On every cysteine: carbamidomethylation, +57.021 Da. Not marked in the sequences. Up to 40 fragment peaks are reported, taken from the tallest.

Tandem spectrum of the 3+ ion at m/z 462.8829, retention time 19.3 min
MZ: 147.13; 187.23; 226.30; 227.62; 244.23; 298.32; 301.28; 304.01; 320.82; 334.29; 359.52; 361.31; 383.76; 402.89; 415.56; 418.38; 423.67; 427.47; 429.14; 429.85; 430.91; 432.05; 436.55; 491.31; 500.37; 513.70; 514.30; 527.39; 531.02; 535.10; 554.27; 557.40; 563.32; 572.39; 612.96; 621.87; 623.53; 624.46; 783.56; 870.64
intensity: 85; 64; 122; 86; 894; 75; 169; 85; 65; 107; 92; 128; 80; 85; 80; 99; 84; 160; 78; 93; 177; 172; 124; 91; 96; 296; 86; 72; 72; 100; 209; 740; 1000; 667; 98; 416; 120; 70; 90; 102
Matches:
1. GSESPPDTEKDPK (prob. 99%)
Formula: C57H91N15O25; Calculated monoisotopic mass: 1385.6311 Da; Error: -3.0 ppm; Share of listed intensity explained: 60%; Backbone bonds with an ion: 5 of 12; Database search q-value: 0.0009; Measured neutral mass: 1385.627 Da; Residues whose order the peaks leave open: G1-S2, P5-D11
Fragment annotation: y1 +K 147.13; y2 +P 244.23; y9(2+) 513.70; y10(2+) +S 557.40; y11(2+) +E 621.87; b4 361.31; b11(2+) 572.39; y2-H2O 226.30; b11-H2O(2+) 563.32; a6 527.39; y6(2+) or y3 359.52

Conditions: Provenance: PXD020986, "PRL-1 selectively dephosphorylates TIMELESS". Material from Drosophila melanogaster was analysed. tagged TIM or PER with kinases, plus PRL-1 or PRL-1 dsRNA. Sample conditions: strain: S2; material: cells, immunoprecipitated gel band. The protease used was trypsin. Mass spectrometer: LTQ Orbitrap Elite. Fragmentation method: CID. Fragment tolerance: 0.5 m/z.